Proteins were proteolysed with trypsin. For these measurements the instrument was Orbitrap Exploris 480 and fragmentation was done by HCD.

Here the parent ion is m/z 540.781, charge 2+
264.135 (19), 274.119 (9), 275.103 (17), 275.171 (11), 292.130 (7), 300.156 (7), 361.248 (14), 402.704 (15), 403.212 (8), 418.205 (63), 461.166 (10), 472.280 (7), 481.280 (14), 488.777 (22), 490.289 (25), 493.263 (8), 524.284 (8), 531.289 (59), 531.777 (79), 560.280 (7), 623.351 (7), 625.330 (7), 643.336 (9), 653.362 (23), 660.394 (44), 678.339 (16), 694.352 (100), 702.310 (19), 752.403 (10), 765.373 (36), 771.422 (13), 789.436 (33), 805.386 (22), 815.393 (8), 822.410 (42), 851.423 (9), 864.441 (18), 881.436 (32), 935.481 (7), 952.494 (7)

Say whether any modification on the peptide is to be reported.
No, none to report.

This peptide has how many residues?
9 residues.

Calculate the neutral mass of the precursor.
1079.547 Da, which is the difference m/z − 1.00728 multiplied by 2.

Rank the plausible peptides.
QYEGIEITK (99%)

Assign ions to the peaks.
361.248: y3 +ITK
490.289: y4 +E
660.394: y6 +GI
789.436: y7 +E
952.494: y8 +Y
292.130: b2 +QY
472.280: y4-18
771.422: y7-18
935.481: y8-17
274.119: b2-18
275.103: b2-17
461.166: b4-17
702.310: b6-18
815.393: b7-18
264.135: a2
531.777: precursor-18^2
300.156: int. EGI
Likely also present: GSLQYLGEGR [z=2] - y4 418.205, y5 531.289, y6 694.352, y7 822.410